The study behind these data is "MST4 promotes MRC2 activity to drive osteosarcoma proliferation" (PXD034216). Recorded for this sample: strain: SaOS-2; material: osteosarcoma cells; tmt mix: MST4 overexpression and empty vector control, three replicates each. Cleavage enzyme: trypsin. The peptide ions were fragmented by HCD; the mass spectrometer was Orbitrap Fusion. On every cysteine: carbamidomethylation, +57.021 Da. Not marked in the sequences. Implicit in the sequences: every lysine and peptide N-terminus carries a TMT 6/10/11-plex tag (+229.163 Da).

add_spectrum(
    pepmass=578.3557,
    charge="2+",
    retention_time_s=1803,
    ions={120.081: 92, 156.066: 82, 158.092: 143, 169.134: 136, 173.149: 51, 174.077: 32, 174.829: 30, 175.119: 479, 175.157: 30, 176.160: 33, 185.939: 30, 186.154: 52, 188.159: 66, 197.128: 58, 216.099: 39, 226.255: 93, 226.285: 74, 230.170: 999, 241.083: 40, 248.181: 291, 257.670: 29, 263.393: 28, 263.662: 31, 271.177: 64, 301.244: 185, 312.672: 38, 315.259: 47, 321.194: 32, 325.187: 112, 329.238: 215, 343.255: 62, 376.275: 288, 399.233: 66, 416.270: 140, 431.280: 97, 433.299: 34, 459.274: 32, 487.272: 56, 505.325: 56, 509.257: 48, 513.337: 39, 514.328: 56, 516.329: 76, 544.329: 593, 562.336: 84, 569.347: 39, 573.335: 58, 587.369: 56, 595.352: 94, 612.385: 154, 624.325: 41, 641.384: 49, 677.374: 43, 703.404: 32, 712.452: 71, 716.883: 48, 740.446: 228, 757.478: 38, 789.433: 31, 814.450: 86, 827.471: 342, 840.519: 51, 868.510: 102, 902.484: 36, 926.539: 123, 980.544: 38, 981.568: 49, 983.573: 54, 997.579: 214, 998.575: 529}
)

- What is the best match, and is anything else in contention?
  1) VSQPVQLR	0.99

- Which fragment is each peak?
  158.09: y1-NH3 | 175.12: y1 | 230.17: cleaved tag | 271.18: y2-NH3 | 301.24: a1 | 325.19: internal-QPV | 329.24: b1 | 399.23: y3-NH3 | 416.27: b2 | 516.33: a3 | 544.33: b3 | 569.35: precursor-H2O++ | 595.35: y5-NH3 | 612.39: y5 | 641.38: b4 | 712.45: a5 | 740.45: b5 | 827.47: y7 | 868.51: b6

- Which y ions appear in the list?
  y1, y5 and y7.

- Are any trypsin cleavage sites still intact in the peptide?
  There are none.

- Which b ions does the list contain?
  b1, b2, b3, b4, b5 and b6.